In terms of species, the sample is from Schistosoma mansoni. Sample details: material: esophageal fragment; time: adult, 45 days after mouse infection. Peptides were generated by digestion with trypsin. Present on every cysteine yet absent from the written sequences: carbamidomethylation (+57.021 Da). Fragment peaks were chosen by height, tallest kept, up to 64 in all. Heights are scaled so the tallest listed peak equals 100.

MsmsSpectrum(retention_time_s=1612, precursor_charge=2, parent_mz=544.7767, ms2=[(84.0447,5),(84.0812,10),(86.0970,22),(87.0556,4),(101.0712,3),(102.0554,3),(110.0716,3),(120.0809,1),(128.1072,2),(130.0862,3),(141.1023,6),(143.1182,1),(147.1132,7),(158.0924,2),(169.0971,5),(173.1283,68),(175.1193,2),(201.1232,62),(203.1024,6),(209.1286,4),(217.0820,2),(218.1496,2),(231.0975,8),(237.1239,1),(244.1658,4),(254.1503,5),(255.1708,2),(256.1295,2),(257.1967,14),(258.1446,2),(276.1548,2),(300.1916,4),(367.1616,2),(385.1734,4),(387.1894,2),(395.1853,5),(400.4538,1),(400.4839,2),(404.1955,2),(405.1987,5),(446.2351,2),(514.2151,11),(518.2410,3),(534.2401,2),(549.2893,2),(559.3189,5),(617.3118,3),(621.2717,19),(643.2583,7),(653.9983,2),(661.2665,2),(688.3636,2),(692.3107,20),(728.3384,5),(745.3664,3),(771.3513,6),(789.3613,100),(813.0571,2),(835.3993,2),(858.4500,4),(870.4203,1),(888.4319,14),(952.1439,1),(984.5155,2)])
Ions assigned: 147.1132 = y1 +K, 276.1548 = y2 +E, 405.1987 = y3 +E, 534.2401 = y4 +E, 621.2717 = y5 +S, 692.3107 = y6 +A, 789.3613 = y7 +P, 395.1853 = y7^2, 888.4319 = y8 +V, 201.1232 = b2 +SI, 300.1916 = b3 +V, 130.0862 = y1-17, 258.1446 = y2-18, 387.1894 = y3-18, 771.3513 = y7-18, 870.4203 = y8-18, 173.1283 = a2, 141.1023 = PA-28 internal, 169.0971 = PA internal, 217.0820 = SE internal, 256.1295 = PAS internal, 385.1734 = PASE internal, 514.2151 = PASEE internal, 643.2583 = PASEEE internal, 84.0447 = E-18 immonium, 84.0812 = K-17 immonium, 86.0970 = L/I immonium, 102.0554 = E immonium
Rank 1: SIVPASEEEK (99%)
Error: -0.8 ppm | Explained intensity: 79% | Cleavages seen: 8 of 9 | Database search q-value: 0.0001 | Neutral mass: 1087.539 Da